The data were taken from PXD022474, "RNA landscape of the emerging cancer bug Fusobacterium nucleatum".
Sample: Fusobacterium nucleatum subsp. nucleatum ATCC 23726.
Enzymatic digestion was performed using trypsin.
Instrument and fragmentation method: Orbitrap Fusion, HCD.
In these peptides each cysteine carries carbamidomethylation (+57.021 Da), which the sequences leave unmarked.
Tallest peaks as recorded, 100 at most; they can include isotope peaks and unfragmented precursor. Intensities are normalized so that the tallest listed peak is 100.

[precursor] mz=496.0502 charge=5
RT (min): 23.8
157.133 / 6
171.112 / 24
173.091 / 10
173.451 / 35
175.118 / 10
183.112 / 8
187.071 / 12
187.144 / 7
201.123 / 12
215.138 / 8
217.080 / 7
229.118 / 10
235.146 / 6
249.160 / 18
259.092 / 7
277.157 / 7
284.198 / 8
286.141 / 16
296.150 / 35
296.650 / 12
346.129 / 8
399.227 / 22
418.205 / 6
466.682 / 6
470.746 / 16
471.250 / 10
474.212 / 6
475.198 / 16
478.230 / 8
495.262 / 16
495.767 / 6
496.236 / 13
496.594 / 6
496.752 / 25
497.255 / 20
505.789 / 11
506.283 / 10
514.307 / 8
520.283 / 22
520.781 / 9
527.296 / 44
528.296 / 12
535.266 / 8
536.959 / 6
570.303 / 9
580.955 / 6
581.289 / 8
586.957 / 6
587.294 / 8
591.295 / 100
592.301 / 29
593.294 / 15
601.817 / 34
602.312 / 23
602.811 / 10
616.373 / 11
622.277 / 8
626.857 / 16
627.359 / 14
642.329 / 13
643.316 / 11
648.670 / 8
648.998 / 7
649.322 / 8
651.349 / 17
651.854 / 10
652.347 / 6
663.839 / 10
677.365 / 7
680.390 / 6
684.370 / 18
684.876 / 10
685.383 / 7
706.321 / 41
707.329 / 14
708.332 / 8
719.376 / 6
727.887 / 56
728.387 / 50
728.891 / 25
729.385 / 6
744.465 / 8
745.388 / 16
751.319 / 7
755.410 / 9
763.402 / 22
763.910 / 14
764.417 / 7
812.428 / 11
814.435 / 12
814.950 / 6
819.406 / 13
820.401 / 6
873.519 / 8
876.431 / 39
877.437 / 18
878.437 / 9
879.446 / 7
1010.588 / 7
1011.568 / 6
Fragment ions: a2 249.16, b2 277.16, y8++ 505.79, y9++ 570.30, y5 616.37, b5 622.28, y10++ 626.86, y10++ isotope 627.36, y11++ 684.37, y11++ isotope 684.88, y11++ 2nd isotope 685.38, y12-NH3++ 719.38, y12++ 727.89, y12++ isotope 728.39, y12++ 2nd isotope 728.89, y6 744.47, b6 751.32, y13++ 763.40, y13++ isotope 763.91, y13++ 2nd isotope 764.42, y7 873.52, y8 1010.59
Ranking: {"YLSEEEVTASDLEHEKEIARK": "99%"}
Bond coverage: 12 of 20; Neutral mass: 2475.215 Da; Residues whose order the peaks leave open: Y1-L2, S3-E5, V7-T8, E17-K21